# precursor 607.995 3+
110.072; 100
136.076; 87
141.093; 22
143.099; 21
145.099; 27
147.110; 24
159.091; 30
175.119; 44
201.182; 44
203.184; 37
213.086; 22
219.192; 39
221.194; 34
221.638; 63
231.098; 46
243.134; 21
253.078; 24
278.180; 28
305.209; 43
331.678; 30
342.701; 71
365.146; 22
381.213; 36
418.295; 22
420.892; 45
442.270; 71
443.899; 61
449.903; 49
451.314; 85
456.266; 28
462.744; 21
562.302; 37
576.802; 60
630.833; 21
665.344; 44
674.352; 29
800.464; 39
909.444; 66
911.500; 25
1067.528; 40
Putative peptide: [iTRAQ8plex]-HLEINPDHSIIET
ID confidence: confident
Mods: an iTRAQ 8-plex tag on the N-terminus | Molecular formula: C73[13C]7H128N21[15N]O26 | Matched intensity: 35% | Cleavages seen: 6 of 12 | From protein: Heat shock protein 83 (HSP90, E7D207) | Protein positions: 621-633 | Species: Penaeus vannamei | Specificity: one end was not made by the enzyme | Residues whose order the peaks leave open: I4-N5, P6-H8, I10-T13
Explained peaks: Imm-H = 110.072; b3++ = 342.701; b1 = 442.270; b1++ = 221.638; y2-H2O = 231.098; b9-H2O++ = 665.344; cleaved tag = 305.209; y5 = 562.302; b9++ = 674.352; b5++ = 456.266; b2++ = 278.180; b8++ = 630.833

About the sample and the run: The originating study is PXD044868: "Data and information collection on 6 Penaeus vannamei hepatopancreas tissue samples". Organism: Penaeus vannamei. Hepatopancreas protein extraction, iTRAQ labelling of pooled subgroups (3 per group), LC-MS/MS on a Q Exactive HF. Recorded for this sample: material: hepatopancreas; treatment: white spot syndrome virus infection; time: 12 h post infection. Proteins were subjected to digestion with trypsin. These spectra were measured on Q Exactive HF.